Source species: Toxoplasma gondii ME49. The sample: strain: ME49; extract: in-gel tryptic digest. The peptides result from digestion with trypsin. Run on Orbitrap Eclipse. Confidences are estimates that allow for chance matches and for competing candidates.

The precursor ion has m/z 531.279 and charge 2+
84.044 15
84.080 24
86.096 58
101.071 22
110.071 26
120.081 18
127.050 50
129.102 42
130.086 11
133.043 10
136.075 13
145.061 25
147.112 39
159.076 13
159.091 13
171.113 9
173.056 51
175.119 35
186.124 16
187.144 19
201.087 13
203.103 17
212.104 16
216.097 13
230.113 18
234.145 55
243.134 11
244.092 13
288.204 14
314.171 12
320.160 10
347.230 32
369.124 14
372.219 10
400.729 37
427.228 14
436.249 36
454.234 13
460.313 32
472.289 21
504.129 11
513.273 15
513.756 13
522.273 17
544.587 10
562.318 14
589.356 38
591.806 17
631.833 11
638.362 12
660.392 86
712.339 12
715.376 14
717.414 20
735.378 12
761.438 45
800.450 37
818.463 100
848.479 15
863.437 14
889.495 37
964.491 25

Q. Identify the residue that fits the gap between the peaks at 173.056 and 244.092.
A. With a residue mass of 71.037, alanine (A) matches the gap of 71.036.

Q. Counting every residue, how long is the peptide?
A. Peptide length = 11 residues.

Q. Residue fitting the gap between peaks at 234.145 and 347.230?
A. Measured gap 113.085 versus residue mass 113.084: a match to leucine or isoleucine (L/I).

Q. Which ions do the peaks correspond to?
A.
m/z 84.044: immonium E-H2O
m/z 84.080: immonium K-NH3
m/z 86.096: immonium L/I
m/z 129.102: y1-H2O
m/z 130.086: y1-NH3
m/z 145.061: a2
m/z 147.112: y1
m/z 159.076: internal-GT
m/z 173.056: b2
m/z 201.087: internal-AE
m/z 212.104: internal-AGT-H2O
m/z 216.097: a3
m/z 230.113: internal-AGT
m/z 234.145: y2
m/z 243.134: internal-EL
m/z 244.092: b3
m/z 314.171: internal-AEL
m/z 347.230: y3
m/z 372.219: y7-H2O++
m/z 400.729: y8-H2O++
m/z 436.249: y9-H2O++
m/z 460.313: y4
m/z 522.273: precursor-H2O++
m/z 589.356: y5
m/z 660.392: y6
m/z 761.438: y7
m/z 800.450: y8-H2O
m/z 818.463: y8
m/z 889.495: y9

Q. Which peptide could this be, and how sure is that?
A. GDAGTAELLSK (confidence 0.99)

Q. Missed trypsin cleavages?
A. The peptide contains none.